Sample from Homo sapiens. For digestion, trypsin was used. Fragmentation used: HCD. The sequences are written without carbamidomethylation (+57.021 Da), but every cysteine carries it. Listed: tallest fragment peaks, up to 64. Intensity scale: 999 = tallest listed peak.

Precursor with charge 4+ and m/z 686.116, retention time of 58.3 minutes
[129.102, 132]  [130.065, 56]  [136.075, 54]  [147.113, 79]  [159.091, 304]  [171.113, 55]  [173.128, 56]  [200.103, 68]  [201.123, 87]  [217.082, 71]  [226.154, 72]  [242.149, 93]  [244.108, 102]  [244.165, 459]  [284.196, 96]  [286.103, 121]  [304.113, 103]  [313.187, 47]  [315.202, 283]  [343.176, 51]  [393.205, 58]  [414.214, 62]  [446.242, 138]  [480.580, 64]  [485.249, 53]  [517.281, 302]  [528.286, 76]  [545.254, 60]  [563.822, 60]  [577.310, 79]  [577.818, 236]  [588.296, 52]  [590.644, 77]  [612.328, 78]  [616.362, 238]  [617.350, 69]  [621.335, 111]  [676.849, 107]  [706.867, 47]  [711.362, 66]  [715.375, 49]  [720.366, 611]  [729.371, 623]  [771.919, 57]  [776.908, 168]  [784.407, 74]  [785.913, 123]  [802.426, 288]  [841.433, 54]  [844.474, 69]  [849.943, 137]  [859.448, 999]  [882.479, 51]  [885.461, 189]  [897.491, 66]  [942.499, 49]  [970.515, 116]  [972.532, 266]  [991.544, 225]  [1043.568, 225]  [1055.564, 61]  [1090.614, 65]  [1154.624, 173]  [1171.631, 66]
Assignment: GSKLFNHLSAVSESIQALGWVAMAPK
Match confidence: confident
Modified residues: none
Calculated mass: 2740.4371 Da
Backbone bonds with an ion: 16 of 25
Organism: Homo sapiens
Residues the ladder does not order: G1-H7, S9-A10, E13-S14, W20-V21
Annotation:
ion	m/z
y8	859.45
b14^2+	729.37
b14-H2O^2+	720.37
y2	244.17
immonium W	159.09
y5	517.28
y7	802.43
y3	315.20
y9	972.53
b11^2+	577.82
y10	1043.57
b17^2+	885.46
b11	1154.62
b15-H2O^2+	776.91
y4	446.24
b16^2+	849.94
y1-H2O	129.10
b15^2+	785.91
SES-H2O internal	286.10
b19^2+	970.52
b12^2+	621.34
b13-H2O^2+	676.85
SES internal	304.11
GW internal	244.11
IQ internal	242.15
LS internal	201.12
y1	147.11
b12-H2O^2+	612.33
b17^3+	590.64
b10^2+	528.29
b7	784.41
y2-H2O	226.15
SE internal	217.08
QA internal	200.10
y11	1171.63
b8	897.49
GWVA internal	414.21
b10	1055.56
y7-NH3^2+	393.21
LS-CO internal	173.13
AV internal	171.11
b16-NH3^2+	841.43
GWV internal	343.18
IQA internal	313.19